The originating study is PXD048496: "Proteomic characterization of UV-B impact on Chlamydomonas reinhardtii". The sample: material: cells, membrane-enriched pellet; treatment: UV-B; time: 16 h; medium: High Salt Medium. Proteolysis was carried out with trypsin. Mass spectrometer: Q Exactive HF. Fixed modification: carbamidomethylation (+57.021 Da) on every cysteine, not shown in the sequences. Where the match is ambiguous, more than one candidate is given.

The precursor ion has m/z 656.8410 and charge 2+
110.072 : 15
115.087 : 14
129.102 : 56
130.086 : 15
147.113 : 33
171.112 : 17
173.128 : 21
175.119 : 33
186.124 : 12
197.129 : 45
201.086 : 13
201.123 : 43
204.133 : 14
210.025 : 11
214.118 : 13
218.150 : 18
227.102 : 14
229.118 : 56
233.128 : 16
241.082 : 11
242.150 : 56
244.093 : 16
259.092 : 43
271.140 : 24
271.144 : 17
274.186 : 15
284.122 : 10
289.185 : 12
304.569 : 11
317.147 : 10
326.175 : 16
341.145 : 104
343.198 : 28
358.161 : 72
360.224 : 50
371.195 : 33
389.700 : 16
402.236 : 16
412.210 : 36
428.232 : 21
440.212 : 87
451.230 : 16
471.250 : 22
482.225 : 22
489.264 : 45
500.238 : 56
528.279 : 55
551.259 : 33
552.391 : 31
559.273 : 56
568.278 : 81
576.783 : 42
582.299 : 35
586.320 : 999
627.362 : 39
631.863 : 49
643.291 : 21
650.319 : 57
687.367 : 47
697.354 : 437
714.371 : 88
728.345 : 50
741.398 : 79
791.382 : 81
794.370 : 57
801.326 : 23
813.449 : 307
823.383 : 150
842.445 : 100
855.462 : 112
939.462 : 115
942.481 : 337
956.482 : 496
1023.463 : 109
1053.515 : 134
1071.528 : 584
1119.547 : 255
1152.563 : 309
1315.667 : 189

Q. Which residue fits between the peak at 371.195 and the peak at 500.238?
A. The two peaks differ by 129.043; this matches glutamate (E), residue mass 129.043.

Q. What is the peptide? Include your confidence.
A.
* AAVEEVQPENVK | 99%

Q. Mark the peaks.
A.
a2 115.087
y1-H2O 129.102
y1-NH3 130.086
y1 147.113
internal AV 171.112
internal NV-CO 186.124
internal VE-CO 201.123
internal NV 214.118
internal PE 227.102
internal VE 229.118
internal EE-H2O 241.082
b3 242.150
internal EN 244.093
internal EE 259.092
internal PEN 341.145
y3-NH3 343.198
internal VEE 358.161
y3 360.224
b4 371.195
internal PENV 440.212
y4-H2O 471.250
b5-H2O 482.225
y4 489.264
b5 500.238
y5 586.320
y6-NH3 697.354
y6 714.371
y7 813.449
y8 942.481
y9-H2O 1053.515
y9 1071.528

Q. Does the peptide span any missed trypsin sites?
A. No missed cleavages.

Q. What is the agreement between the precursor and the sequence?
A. Theoretical m/z = 656.8408, thus error = +0.3 ppm.

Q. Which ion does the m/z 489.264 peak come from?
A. The ion y4 gives the peak at m/z 489.264; it corresponds to the last 4 residues (ENVK), charge 1+.